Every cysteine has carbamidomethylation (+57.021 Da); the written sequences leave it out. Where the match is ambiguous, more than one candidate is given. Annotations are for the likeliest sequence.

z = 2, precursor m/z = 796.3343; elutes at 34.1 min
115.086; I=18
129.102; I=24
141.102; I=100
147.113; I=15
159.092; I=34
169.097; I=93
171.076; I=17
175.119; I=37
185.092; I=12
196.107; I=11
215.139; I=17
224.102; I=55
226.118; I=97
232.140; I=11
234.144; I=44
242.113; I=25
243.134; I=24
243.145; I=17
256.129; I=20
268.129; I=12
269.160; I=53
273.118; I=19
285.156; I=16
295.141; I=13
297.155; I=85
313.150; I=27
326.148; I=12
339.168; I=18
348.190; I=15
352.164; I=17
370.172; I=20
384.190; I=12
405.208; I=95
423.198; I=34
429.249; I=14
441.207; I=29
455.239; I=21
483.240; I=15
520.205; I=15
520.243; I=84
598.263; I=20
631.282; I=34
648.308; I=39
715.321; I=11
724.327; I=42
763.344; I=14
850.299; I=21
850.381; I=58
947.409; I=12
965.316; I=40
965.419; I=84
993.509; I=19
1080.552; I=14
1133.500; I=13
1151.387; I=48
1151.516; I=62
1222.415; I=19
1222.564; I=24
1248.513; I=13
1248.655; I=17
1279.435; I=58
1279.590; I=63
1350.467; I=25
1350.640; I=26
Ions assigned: 147.113 y1 +K, 234.144 y2 +S, 348.190 y3 +N, 405.208 y4 +G, 242.113 b3 +GSP, 313.150 b4 +A, 370.172 b5 +G, 441.207 b6 +A, 129.102 y1-H2O, 224.102 b3-H2O, 295.141 b4-H2O, 352.164 b5-H2O, 423.198 b6-H2O, 285.156 a4, 226.118 internal PAG, 256.129 internal SPA, 297.155 internal PAGA, 598.263 internal PAGAWD, 159.092 Imm-W
Putative peptide: GSPAGAWDSDQN(deam)GNSK, 98%
Modifications: deamidation on N12; Molecular formula: C64H94N20O28; Theoretical neutral mass: 1590.6546 Da; Mass error: -0.4 ppm; Explained intensity: 33%; Bond coverage: 8 of 15; Observed mass: 1590.654 Da

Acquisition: The specimen is from Homo sapiens. The protease used was trypsin. The peptide ions were fragmented by HCD.